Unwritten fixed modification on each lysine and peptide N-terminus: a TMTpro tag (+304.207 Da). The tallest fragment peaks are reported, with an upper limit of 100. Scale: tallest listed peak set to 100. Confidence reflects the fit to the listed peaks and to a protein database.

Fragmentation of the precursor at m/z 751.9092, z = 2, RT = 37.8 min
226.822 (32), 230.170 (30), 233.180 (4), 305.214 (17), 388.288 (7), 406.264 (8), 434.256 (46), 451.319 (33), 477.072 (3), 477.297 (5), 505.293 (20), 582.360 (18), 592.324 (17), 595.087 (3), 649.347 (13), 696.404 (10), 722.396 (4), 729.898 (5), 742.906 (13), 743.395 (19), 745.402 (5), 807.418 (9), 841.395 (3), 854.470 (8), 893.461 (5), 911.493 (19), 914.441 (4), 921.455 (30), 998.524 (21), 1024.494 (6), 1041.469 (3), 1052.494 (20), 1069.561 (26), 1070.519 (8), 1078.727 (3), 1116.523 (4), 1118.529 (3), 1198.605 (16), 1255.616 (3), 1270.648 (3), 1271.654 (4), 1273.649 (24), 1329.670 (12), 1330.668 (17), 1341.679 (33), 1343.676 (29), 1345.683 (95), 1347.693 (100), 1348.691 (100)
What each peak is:
mz,ion
451.319,y1
582.360,y2
696.404,y3
854.470,y5
911.493,y6
998.524,y7
1069.561,y8
434.256,b1
505.293,b2
592.324,b3
649.347,b4
807.418,b6
921.455,b7
1052.494,b8
406.264,a1
477.297,a2
893.461,a7
742.906,prec-H2O++
743.395,prec-NH3++
305.214,tag ion
First choice: EASGTGNMK - 0.99
Modifications: only the fixed ones
Calculated mass: 1501.8056 Da
Matched intensity: 39%
Bonds covered: 7 of 8
From protein: Glycogen phosphorylase, muscle form (PYGM, P00489)
Position in protein: 673-681

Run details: The peptides come from proteins digested with trypsin. Which instrument? Orbitrap Fusion Lumos.